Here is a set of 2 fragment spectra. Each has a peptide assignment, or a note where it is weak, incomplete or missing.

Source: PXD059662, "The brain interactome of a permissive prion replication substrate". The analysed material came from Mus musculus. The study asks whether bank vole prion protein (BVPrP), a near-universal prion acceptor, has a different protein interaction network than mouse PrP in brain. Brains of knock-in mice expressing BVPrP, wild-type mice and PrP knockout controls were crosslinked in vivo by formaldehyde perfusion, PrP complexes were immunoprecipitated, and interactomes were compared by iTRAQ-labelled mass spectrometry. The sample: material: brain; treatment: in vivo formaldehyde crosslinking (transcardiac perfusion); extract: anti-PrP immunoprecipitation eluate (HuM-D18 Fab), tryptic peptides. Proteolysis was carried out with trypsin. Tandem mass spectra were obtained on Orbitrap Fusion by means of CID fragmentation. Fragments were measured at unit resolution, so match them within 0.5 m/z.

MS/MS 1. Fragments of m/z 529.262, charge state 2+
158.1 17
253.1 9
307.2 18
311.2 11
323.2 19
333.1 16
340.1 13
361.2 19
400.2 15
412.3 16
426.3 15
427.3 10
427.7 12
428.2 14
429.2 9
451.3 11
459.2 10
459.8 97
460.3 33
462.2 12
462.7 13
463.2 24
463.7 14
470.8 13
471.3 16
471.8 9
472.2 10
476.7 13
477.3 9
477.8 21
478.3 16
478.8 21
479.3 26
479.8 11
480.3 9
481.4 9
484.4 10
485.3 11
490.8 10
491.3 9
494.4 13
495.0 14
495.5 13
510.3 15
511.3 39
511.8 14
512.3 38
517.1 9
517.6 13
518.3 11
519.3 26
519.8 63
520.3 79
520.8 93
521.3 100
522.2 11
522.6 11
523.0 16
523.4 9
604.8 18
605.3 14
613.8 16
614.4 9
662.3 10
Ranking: no peptide assigned

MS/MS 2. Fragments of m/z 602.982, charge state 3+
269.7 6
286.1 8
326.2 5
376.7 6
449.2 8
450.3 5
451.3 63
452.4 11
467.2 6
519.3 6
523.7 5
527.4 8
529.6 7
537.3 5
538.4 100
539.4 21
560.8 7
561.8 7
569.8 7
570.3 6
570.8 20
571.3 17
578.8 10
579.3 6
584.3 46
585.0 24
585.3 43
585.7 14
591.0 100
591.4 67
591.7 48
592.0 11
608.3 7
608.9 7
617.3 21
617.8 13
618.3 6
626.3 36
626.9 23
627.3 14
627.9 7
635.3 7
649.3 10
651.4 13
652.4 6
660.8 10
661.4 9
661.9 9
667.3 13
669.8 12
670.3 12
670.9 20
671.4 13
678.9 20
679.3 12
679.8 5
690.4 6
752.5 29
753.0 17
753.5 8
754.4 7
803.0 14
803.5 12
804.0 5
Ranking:
1. [+304.2054]-VHPNGSDEESK[+304.2054] (confidence 0.50)
Assigned peaks:
- 451.3: y_1
- 538.4: y_2
- 667.3: y_3
- 752.5: b_4
- 570.8: b_8²⁺
- 635.3: b_9²⁺
- 678.9: b_10²⁺
- 626.3: b_9-H2O²⁺
- 452.4: y_1 M+1
- 539.4: y_2 M+1